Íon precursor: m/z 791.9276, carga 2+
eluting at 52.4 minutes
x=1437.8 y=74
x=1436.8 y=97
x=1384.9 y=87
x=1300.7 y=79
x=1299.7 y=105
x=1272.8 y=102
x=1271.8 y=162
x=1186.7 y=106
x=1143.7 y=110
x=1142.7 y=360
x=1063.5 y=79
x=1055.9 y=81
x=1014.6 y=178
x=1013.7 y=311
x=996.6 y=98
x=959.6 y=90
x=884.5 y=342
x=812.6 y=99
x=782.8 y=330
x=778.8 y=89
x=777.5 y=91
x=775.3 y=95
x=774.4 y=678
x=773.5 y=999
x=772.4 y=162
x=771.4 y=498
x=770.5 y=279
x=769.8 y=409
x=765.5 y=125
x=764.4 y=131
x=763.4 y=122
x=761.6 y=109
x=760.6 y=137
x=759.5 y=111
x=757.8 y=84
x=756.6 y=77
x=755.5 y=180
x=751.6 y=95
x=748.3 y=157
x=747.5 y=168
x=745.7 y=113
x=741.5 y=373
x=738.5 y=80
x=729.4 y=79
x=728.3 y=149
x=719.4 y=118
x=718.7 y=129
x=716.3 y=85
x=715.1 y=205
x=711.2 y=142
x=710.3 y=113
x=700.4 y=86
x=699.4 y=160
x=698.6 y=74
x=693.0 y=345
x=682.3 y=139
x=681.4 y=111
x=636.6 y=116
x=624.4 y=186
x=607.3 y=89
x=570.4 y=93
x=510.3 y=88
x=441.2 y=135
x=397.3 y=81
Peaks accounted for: 397.3 = y3 +LHK, 510.3 = y4 +L, 624.4 = y5 +N, 771.4 = y6 +F, 884.5 = y7 +I, 1013.7 = y8 +E, 1142.7 = y9 +Q[+0.9840], 1271.8 = y10 +E, 636.6 = y10++, 1384.9 = y11 +L, 693.0 = y11++, 741.5 = y12++ +P, 441.2 = b4, 570.4 = b5 +Q[+0.9840], 699.4 = b6 +E, 812.6 = b7 +I, 959.6 = b8 +F, 1186.7 = b10 +NL, 1299.7 = b11 +L, 1436.8 = b12 +H, 996.6 = y8-NH3, 681.4 = b6-H2O, 682.3 = b6-NH3, 782.8 = precursor-H2O++, 700.4 = b6 13C, 772.4 = y6 13C, 1014.6 = y8 13C, 1143.7 = y9 13C, 1272.8 = y10 13C, 1300.7 = b11 13C, 1437.8 = b12 13C
Interpretation: TPLEQ[+0.9840]EIFNLLHK
Match confidence: 98%
Other contenders: -
Mods: deamidation on Q5
Chemical formula: C73H115N17O22
Precursor mass error: +0.2 ppm
Intensity explained: 48%
Bonds covered: 12 of 12
Order taken from the database: none

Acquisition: Sample source (organism): Homo sapiens. Sample conditions: strain: HEK293T; material: cells; treatment: bait: MALAT1-targeting guide RNA; method: CARPID proximity labelling, LC-MS/MS. The digestion used trypsin. Fragment masses are of low resolution, good to about 0.5 m/z.